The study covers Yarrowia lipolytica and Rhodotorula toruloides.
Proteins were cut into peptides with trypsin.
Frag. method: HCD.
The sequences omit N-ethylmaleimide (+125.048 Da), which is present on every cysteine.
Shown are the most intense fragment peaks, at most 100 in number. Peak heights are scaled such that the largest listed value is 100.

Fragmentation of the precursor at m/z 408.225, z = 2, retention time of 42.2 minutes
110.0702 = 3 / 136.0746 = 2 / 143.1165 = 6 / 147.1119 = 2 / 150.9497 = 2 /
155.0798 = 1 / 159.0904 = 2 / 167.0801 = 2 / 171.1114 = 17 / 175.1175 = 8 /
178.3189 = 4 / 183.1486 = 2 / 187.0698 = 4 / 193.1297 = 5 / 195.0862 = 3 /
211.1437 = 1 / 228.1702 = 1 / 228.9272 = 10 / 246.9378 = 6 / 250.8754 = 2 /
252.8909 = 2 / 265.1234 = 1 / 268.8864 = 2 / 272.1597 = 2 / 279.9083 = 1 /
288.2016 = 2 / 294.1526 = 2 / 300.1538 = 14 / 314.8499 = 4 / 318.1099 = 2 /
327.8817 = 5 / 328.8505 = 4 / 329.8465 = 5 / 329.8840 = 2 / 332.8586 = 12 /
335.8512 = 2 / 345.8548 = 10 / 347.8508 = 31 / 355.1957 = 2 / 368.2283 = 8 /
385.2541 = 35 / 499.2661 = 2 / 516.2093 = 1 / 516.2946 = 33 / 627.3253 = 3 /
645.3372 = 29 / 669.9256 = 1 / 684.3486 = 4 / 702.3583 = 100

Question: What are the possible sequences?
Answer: LGEMPLR (firm)

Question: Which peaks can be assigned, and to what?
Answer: [(175.1175, "y1"), (288.2016, "y2"), (385.2541, "y3"), (516.2946, "y4"), (645.3372, "y5"), (702.3583, "y6"), (171.1114, "b2"), (300.1538, "b3"), (368.2283, "y3-NH3"), (499.2661, "y4-NH3"), (627.3253, "y5-H2O"), (684.3486, "y6-H2O"), (143.1165, "a2"), (272.1597, "a3"), (183.1486, "internal PL-CO"), (187.0698, "internal GE"), (211.1437, "internal PL"), (318.1099, "internal GEM")]

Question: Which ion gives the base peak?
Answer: m/z 702.3583 represents y6, namely the last 6 residues (GEMPLR), charge 1+.

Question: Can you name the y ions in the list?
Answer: y1, y2, y3, y4, y5 and y6.